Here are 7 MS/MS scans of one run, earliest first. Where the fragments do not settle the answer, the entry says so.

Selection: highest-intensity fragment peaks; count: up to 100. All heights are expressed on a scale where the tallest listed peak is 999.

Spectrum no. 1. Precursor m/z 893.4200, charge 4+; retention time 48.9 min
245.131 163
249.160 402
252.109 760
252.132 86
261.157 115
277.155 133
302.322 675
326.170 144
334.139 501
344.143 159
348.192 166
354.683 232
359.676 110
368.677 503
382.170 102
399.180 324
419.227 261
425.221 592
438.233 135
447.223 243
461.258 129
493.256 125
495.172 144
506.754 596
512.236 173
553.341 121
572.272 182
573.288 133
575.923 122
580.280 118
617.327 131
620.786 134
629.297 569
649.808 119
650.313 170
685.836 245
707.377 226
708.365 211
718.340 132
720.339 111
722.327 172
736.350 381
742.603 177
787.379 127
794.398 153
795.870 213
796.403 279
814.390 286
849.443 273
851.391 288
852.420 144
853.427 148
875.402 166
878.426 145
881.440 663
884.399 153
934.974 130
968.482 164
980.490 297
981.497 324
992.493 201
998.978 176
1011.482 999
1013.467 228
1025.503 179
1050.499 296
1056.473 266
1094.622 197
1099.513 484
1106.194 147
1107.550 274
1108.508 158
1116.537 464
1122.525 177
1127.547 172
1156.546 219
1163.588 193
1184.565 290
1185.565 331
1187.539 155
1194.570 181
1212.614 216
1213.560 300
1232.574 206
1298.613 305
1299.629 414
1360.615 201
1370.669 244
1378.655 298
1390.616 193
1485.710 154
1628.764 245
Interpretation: NHFISHLYMNLSDDYISINHQATSEFGYPR selected as M+1 [medium, 75%]
Fragment ions:
b2+ +NH	252.109
b3+ +F	399.180
b6+ +ISH	736.350
b6++	368.677
b7+ +L	849.443
b7++	425.221
b8++ +Y	506.754
b9++ +M	572.272
b10++ +N	629.297
b11+ +L	1370.669
b11++	685.836
b6-H2O+	718.340
b6-H2O++	359.676
b10-NH3++	620.786
b12-H2O++	720.339
b22-H2O++	1298.613
internal EFG	334.139
internal FIS	348.192

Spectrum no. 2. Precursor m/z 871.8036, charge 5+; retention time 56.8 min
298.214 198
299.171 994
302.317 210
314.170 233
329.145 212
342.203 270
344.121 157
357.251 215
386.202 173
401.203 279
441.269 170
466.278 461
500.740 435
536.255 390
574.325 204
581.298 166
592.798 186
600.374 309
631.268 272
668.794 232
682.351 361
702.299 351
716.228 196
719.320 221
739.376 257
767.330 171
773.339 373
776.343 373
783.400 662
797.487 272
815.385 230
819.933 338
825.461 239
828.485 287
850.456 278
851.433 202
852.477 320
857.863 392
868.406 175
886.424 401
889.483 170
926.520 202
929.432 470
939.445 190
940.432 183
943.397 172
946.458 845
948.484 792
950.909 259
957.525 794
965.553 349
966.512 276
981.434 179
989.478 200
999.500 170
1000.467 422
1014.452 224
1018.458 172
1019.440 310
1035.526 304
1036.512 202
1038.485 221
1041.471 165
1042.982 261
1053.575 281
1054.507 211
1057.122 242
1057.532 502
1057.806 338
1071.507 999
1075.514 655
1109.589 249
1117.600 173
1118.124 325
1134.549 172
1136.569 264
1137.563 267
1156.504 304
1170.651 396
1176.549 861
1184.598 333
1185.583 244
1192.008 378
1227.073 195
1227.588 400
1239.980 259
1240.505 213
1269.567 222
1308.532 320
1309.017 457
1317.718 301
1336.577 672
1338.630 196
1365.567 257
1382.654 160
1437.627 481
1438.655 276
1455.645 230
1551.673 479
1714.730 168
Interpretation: NALSGKNDEAALIDLVIHC[Carbamidomethyl]SSEDWYNTC[Carbamidomethyl]TEYTTDYKR selected as M+2 [high, 99%]
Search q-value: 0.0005
Residues the ladder does not order: N1-L3, G5-E9, D14-L15, V16-I17, C19-D23, Y35-R37
Fragment ions:
y3+ +YKR	466.278
y4+ +D	581.298
y5+ +T	682.351
y6+ +T	783.400
y7+ +Y	946.458
y8+ +E	1075.514
y9+ +T	1176.549
y10+ +C[Carbamidomethyl]	1336.577
y10++	668.794
y11+ +T	1437.627
y11++	719.320
y12+ +N	1551.673
y12++	776.343
y13+ +Y	1714.730
y13++	857.863
y14++ +W	950.909
y19++	1239.980
y20++ +H	1308.532
y22+++ +VI	943.397
y24+++ +DL	1019.440
y25+++ +I	1057.122
b3+ +NAL	299.171
b4+ +S	386.202
b9+	929.432
b10+ +A	1000.467
b10++	500.740
b11+ +A	1071.507
b11++	536.255
b12+ +L	1184.598
b12++	592.798
b23++	1227.073
y12-H2O++	767.330
internal ALI	298.214
internal LID	342.203
internal IDLV	441.269

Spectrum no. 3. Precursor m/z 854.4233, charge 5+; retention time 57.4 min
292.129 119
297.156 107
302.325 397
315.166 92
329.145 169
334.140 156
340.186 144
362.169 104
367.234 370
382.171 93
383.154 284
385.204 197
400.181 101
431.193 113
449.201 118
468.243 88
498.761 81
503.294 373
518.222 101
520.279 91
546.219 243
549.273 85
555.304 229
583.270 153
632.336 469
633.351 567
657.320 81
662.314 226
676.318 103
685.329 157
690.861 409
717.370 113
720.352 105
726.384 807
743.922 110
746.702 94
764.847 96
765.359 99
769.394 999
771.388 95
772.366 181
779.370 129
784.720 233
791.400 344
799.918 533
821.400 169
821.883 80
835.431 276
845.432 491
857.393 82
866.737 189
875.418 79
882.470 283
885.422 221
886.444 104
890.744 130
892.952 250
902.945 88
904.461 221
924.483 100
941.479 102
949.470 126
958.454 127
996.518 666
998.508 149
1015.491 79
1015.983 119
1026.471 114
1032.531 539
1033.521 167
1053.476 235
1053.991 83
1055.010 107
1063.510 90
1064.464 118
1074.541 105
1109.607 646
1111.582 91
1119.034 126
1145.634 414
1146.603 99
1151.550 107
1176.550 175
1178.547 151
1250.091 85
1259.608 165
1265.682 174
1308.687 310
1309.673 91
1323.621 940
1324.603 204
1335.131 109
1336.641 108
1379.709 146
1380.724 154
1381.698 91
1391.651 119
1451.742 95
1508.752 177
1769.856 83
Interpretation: VFDSVHSLFTEEHLKPELQDMDAFADGVLNIHESQLR selected as M+1 [high, 98%]
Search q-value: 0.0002
Residues the ladder does not order: V1-D3, V5-H6, L8-F9, T10-E12, P16-E17, G27-V28, S34-R37
Fragment ions:
y4+	503.294
y5+ +E	632.336
y6+ +H	769.394
y6++	385.204
y7+ +I	882.470
y8+ +N	996.518
y8++	498.761
y9+ +L	1109.607
y9++	555.304
y11+ +GV	1265.682
y11++	633.351
y12+ +D	1380.724
y12++	690.861
y13+ +A	1451.742
y13++	726.384
y14++ +F	799.918
y15++ +A	835.431
y16++ +D	892.952
y17++ +M	958.454
y18++ +D	1015.983
y19+++ +Q	720.352
b3+ +VFD	362.169
b4+ +S	449.201
b6+ +VH	685.329
b7+ +S	772.366
b9+ +LF	1032.531
b12+ +TEE	1391.651
b13++ +H	764.847
b14++ +L	821.400
b15+ +K	1769.856
b17++ +PE	998.508
b20+++ +LQD	784.720
b22+++ +MD	866.737
b23++ +A	1335.131
y13-H2O++	717.370
y14-NH3++	791.400
y17-H2O++	949.470
b4-H2O+	431.193
internal DAF	334.140
internal PEL	340.186
internal PELQ	468.243
internal PELQD	583.270

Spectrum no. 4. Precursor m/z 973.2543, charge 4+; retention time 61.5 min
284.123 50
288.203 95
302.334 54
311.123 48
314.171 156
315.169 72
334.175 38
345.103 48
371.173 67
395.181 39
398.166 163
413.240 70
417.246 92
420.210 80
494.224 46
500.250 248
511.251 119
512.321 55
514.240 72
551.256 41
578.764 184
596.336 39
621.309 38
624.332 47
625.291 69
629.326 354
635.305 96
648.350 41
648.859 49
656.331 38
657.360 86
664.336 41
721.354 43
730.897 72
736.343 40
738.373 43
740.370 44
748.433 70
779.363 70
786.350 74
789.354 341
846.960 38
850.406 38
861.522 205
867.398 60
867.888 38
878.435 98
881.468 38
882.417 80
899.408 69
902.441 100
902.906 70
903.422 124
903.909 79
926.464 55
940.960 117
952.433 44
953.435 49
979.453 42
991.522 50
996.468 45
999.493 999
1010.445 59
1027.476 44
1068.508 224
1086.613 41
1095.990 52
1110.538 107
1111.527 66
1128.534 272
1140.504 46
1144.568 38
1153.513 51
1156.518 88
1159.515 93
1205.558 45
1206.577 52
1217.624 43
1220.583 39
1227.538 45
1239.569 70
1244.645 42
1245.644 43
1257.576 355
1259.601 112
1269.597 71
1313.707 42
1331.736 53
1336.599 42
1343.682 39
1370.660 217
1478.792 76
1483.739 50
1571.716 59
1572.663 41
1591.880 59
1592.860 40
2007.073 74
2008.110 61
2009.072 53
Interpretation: AEIVVVHLPQGTSFLTSLNPEGNLLEEPIC[Carbamidomethyl]PDELR selected as M+3 [fairly high, 95%]
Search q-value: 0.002
Residues the ladder does not order: A1-I3, V5-H7, P9-S13, S17-N19, P20-N23, P31-D32, L34-R35
Fragment ions:
y2+ +LR	288.203
y3+ +E	417.246
y5+ +PD	629.326
y5++	315.169
y6+ +C[Carbamidomethyl]	789.354
y6++	395.181
y7+ +I	902.441
y8+ +P	999.493
y8++	500.250
y9+ +E	1128.534
y10+ +E	1257.576
y11+ +L	1370.660
y12+ +L	1483.739
y16++	940.960
b3+ +AEI	314.171
b4+ +V	413.240
b7+ +VVH	748.433
b8+ +L	861.522
b13+	1331.736
b14+ +F	1478.792
b15+ +L	1591.880
b16++ +T	846.960
b19+ +SLN	2007.073
y10-H2O+	1239.569
b13-H2O+	1313.707
b13-H2O++	657.360
b14-H2O++	730.897
b17-H2O++	881.468
internal PEG	284.123
internal PIC[Carbamidomethyl]	371.173
internal NPEG	398.166
internal PEGNL	511.251
internal PEGNLL	624.332

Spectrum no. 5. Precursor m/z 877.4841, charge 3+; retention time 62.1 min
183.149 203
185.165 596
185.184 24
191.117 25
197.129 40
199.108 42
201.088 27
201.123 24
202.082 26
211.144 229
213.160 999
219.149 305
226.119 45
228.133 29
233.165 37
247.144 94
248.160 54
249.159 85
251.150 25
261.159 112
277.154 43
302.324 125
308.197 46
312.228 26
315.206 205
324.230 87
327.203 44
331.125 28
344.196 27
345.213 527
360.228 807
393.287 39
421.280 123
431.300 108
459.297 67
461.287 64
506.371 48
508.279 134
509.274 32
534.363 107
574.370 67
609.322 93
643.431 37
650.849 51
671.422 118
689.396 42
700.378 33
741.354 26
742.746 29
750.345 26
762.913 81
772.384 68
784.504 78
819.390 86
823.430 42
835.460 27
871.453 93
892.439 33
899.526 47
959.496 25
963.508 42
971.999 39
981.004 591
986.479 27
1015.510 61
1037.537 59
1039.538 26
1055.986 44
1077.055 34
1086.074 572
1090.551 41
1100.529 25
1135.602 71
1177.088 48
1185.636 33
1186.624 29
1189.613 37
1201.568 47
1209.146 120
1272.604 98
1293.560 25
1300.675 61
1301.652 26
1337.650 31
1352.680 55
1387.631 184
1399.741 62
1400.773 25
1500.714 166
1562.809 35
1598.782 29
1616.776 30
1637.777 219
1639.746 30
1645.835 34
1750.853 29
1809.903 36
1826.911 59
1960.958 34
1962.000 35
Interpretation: VLFVPLPLLHLDATNDVYTYPTK selected as M+1 [high, 99%]
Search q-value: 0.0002
Residues the ladder does not order: V1-L2, P7-L8, T22-K23
Fragment ions:
y2+ +TK	248.160
y3+ +P	345.213
y4+ +Y	508.279
y5+ +T	609.322
y6+ +Y	772.384
y7+ +V	871.453
y8+ +D	986.479
y9+ +N	1100.529
y10+ +T	1201.568
y11+ +A	1272.604
y12+ +D	1387.631
y13+ +L	1500.714
y14+ +H	1637.777
y14++	819.390
y15+ +L	1750.853
y17++ +PL	981.004
y18++ +L	1037.537
y19++ +P	1086.074
y20++ +V	1135.602
y21++ +F	1209.146
b2+ +VL	213.160
b3+ +F	360.228
b4+ +V	459.297
y3-H2O+	327.203
y17-H2O++	971.999
y19-H2O++	1077.055
a2+	185.165
a4+	431.300
internal PL-CO	183.149
internal VP	197.129
internal PT	199.108
internal PL	211.144
internal FV-CO	219.149
internal LF-CO	233.165
internal FV	247.144
internal LH	251.150
internal LF	261.159
internal PLP	308.197
internal TND	331.125
internal FVP	344.196
internal PLPL	421.280
internal PLLH	461.287
internal PLPLL	534.363
internal PLLHL	574.370
internal PLPLLH	671.422
internal PLLHLD	689.396

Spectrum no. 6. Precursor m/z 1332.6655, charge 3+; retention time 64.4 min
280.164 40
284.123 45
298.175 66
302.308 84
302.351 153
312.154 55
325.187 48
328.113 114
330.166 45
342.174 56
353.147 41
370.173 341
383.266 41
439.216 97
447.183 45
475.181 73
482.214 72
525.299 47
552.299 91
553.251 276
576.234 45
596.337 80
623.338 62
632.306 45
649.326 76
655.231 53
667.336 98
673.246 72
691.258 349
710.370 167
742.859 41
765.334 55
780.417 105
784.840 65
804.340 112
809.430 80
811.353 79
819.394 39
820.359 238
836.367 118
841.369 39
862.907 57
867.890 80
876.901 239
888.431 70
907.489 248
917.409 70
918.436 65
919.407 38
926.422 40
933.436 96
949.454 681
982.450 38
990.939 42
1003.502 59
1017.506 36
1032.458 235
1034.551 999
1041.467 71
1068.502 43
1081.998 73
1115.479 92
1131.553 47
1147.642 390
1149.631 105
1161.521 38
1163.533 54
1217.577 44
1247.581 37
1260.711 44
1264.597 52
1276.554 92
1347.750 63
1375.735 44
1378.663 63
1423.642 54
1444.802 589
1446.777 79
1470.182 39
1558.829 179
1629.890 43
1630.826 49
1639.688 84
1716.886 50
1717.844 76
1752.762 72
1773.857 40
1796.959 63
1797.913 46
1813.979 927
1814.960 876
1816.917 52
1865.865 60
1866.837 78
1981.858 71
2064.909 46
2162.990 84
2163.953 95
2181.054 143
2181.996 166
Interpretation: AC[Carbamidomethyl]LHAPDALPDDFTDLLDTVPSANPSILPQVSALYEK selected as M+2 [high, 99%]
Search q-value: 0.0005
Residues the ladder does not order: A1-H4, P6-D7, P10-D11, T14-D15, P29-Q30, Y35-K37
Fragment ions:
y3+ +YEK	439.216
y4+ +L	552.299
y5+ +A	623.338
y6+ +S	710.370
y7+ +V	809.430
y9+ +PQ	1034.551
y10+ +L	1147.642
y11+ +I	1260.711
y12+ +S	1347.750
y13+ +P	1444.802
y14+ +N	1558.829
y15+ +A	1629.890
y16+ +S	1716.886
y17+ +P	1813.979
y17++	907.489
b4+	482.214
b5+ +A	553.251
b7+ +PD	765.334
b8+ +A	836.367
b9+ +L	949.454
b11+ +PD	1161.521
b12+ +D	1276.554
b13+ +F	1423.642
b15+ +TD	1639.688
b15++	820.359
b16+ +L	1752.762
b16++	876.901
b17+ +L	1865.865
b17++	933.436
b18++ +D	990.939
b19++ +T	1041.467
b20+ +V	2181.054
y9-NH3+	1017.506
y17-NH3+	1796.959
y34-NH3++	1816.917
b6-H2O+	632.306
b15-H2O++	811.353
b16-H2O++	867.890
b19-H2O++	1032.458
b20-H2O+	2162.990
b20-H2O++	1081.998
internal TVP-H2O	280.164
internal APD	284.123
internal TVP	298.175
internal TDL-H2O	312.154
internal PQV	325.187
internal PDD	328.113
internal TDL	330.166
internal PSAN	370.173
internal PDDF	475.181
internal PQVSAL	596.337
internal PDDFTD	691.258

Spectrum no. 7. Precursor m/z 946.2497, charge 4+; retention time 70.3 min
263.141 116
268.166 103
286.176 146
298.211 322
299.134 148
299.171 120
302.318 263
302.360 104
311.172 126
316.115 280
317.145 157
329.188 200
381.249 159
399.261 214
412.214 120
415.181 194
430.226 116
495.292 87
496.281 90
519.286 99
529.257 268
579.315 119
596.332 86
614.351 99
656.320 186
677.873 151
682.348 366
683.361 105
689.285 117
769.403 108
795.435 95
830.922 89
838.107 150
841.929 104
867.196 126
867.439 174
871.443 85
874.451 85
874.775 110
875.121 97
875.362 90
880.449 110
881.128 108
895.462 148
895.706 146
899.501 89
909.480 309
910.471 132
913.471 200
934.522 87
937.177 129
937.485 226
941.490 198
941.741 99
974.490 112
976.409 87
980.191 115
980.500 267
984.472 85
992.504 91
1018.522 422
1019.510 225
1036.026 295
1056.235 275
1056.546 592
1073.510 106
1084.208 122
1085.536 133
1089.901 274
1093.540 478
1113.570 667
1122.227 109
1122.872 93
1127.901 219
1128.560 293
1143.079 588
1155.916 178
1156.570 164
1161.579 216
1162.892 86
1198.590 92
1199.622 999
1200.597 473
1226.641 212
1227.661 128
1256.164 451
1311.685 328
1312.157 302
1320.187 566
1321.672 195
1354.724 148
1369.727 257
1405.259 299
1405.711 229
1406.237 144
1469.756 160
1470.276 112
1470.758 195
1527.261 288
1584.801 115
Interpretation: LALTNTLDEAVQILVDSGKEEADKLGFNIYSAVSR selected as M+2 [high, 99%]
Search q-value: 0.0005
Residues the ladder does not order: L1-L3, G18-A22, S31-R35
Fragment ions:
y5+	519.286
y6+ +Y	682.348
y7+ +I	795.435
y8+ +N	909.480
y9+ +F	1056.546
y10+ +G	1113.570
y11+ +L	1226.641
y12+ +K	1354.724
y12++	677.873
y13+ +D	1469.756
y18++	992.504
y19++ +S	1036.026
y20++ +D	1093.540
y21++ +V	1143.079
y22++ +L	1199.622
y23++ +I	1256.164
y24++ +Q	1320.187
y24+++	880.449
y25++ +V	1369.727
y25+++	913.471
y26++ +A	1405.259
y26+++	937.177
y27+++ +E	980.191
y28++ +D	1527.261
y28+++	1018.522
y30+++ +TL	1089.901
y31+++ +N	1127.901
y32+++ +T	1161.579
y32++++	871.443
b3+ +LAL	298.211
b4+ +T	399.261
b6+ +NT	614.351
y24-NH3++	1311.685
b4-H2O+	381.249
b5-H2O+	495.292
b5-NH3+	496.281
b6-H2O+	596.332
precursor-NH3++++	941.490
internal ALT-H2O	268.166
internal ALT	286.176
internal TNT-H2O	299.134
internal AVQ	299.171
internal DEA	316.115
internal TNT	317.145
internal DEAV	415.181
precursor-NH3++++ M+1	941.741
y13+ M+1	1470.758

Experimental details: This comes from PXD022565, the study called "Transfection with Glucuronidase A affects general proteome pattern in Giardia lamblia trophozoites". Species sampled: Giardia duodenalis assemblage B. Conditions of this sample: strain: WBC6; material: trophozoites; genotype: wild type (untransfected); medium: modified TYI-S-33. Protein cleavage by trypsin. Acquisition details: instrument Q Exactive HF, fragmentation HCD.